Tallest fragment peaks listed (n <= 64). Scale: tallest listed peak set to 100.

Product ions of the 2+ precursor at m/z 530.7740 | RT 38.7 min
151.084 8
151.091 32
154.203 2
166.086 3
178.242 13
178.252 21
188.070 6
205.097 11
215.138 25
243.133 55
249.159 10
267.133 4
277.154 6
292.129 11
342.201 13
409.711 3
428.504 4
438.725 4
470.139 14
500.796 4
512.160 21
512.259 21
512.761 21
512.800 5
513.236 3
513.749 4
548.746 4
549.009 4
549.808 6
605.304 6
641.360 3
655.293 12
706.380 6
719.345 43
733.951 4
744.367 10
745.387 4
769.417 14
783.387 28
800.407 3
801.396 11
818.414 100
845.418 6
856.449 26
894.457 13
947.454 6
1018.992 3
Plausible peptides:
* IEVNGKQSW (firm, 99%)
PTMs: none
Formula: C47H73N13O15
Calculated monoisotopic mass: 1059.5349 Da
Explained intensity: 50%
Protein match: Rho family-interacting cell polarization regulator 2 (RIPOR2, Q9Y4F9)
Residues: 240-248
Neutral mass: 1059.533 Da
Residues the ladder does not order: G5-K6
What each peak is:
m/z 205.097: y1
m/z 215.138: a2
m/z 243.133: b2
m/z 292.129: y2
m/z 342.201: b3
m/z 409.711: y7^2+
m/z 605.304: y5
m/z 641.360: b6
m/z 719.345: y6
m/z 769.417: b7
m/z 800.407: y7-H2O
m/z 818.414: y7
m/z 856.449: b8
m/z 947.454: y8

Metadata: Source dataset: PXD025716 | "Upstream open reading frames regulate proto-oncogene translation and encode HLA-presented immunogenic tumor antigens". organism=Homo sapiens. No protease was used to prepare these peptides. Spectra were acquired by CID fragmentation.